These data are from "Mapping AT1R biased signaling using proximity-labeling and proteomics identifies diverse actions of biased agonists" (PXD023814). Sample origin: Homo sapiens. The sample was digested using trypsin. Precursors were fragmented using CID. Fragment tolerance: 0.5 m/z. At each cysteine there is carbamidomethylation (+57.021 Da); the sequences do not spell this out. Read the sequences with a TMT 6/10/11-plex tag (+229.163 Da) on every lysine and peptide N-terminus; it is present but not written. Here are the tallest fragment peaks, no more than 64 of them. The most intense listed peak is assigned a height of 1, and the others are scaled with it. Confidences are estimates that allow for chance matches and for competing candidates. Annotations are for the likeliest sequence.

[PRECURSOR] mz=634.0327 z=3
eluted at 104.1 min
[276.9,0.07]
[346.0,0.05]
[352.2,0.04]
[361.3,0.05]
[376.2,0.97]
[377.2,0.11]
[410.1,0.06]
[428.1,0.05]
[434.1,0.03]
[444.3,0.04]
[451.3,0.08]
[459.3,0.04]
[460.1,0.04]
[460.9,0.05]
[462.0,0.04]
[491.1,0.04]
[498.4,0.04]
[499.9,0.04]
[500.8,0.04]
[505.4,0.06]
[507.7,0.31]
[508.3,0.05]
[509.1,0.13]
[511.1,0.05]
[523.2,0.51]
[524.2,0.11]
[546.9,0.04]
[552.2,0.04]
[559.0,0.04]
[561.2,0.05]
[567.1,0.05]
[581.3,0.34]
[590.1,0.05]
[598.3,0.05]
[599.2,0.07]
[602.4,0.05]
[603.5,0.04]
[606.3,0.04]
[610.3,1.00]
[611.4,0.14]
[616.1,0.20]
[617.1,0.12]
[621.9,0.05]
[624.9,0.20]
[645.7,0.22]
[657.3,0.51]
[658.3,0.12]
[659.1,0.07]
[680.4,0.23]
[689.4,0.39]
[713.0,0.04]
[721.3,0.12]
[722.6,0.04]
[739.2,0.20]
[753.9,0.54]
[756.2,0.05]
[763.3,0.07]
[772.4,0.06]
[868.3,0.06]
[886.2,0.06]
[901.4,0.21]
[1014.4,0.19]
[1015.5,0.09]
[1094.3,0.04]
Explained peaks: 376.2 y(1) | 377.2 y(1) isotope | 451.3 b(6)++ | 459.3 b(2) | 507.7 b(7)++ | 523.2 y(2) | 524.2 y(2) isotope | 581.3 b(8)++ | 610.3 y(3) | 611.4 y(3) isotope | 645.7 b(9)++ | 680.4 b(10)-H2O++ | 689.4 b(10)++ | 721.3 y(10)++ or y(4)-H2O | 739.2 y(4) | 753.9 b(11)-H2O++ | 772.4 b(5) | 868.3 y(5)-H2O | 886.2 y(5) | 901.4 b(6) | 1014.4 b(7) | 1015.5 b(7) isotope
Interpretation: TQSLIELFESFK
ID confidence: very high
Alternatives: n/a
Molecular formula: C83[13C]8H144N16[15N]2O25
Calculated monoisotopic mass: 1899.0759 Da
Error: +0.2 ppm
Bonds covered: 8 of 11
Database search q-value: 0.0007
Protein: Clathrin heavy chain 1 (CLTC, Q00610)
Location: 695-706
Taxon: Homo sapiens
Precursor neutral mass: 1899.076 Da
Specificity: one end was not made by the enzyme
Residues the ladder does not order: T1-Q2, S3-I5